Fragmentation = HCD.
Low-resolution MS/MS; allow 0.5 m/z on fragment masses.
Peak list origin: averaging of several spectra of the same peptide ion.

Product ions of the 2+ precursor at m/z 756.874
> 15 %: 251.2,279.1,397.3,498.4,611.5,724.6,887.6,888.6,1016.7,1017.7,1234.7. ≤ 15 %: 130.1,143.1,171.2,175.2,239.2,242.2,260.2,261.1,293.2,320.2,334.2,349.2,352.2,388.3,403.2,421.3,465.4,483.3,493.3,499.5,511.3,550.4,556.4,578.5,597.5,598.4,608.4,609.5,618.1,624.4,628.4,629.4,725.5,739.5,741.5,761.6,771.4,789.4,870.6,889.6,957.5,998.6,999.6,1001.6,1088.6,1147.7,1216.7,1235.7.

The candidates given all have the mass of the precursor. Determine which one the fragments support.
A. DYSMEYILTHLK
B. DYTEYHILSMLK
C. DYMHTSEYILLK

Candidate A.

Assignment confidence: 99%
Peak assignments:
130.1	y1-NH3+
242.2	y2-H2O+
251.2	a2+
260.2	y2+
261.1	b2-H2O+
279.1	b2+
349.2	b3-NH3+
397.3	y3+
498.4	y4+
499.5	y4+ iso1
598.4	a5+
611.5	y5+
618.1	y10++
724.6	y6+
725.5	y6+ iso1
771.4	b6-H2O+
789.4	b6+
870.6	y7-NH3+
887.6	y7+
888.6	y7+ iso1
998.6	y8-H2O+
1016.7	y8+
1017.7	y8+ iso1
1088.6	a9+
1147.7	y9+
1216.7	y10-H2O+
1234.7	y10+
1235.7	y10+ iso1